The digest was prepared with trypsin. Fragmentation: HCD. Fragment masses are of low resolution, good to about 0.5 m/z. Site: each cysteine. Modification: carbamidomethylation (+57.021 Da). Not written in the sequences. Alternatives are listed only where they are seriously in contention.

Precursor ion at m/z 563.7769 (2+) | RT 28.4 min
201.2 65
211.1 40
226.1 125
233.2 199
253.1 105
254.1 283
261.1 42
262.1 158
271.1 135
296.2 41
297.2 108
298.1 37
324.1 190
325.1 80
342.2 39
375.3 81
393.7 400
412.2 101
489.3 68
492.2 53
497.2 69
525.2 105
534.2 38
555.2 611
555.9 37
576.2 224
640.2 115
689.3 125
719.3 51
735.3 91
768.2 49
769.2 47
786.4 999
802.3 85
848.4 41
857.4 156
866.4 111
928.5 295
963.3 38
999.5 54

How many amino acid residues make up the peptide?
9 residues in total.

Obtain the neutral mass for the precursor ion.
1125.539 Da, obtained as 2 × (m/z − 1.00728).

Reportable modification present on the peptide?
Yes, it has oxidation on M3.

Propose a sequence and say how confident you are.
FIM(+15.99)NIETDK [0.99]

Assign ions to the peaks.
233.2 -> a2, 261.1 -> b2, 262.1 -> y2, 492.2 -> y4, 555.2 -> prec-H2O^2, 719.3 -> y6, 866.4 -> y7, 963.3 -> b8-NH3

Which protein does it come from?
Putative efflux system component YknX (yknX, O31710), residues 298 to 306.

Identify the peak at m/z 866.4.
Peak at m/z 866.4, assigned y7: the last 7 residues (MNIETDK), charge 1+.

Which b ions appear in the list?
b2.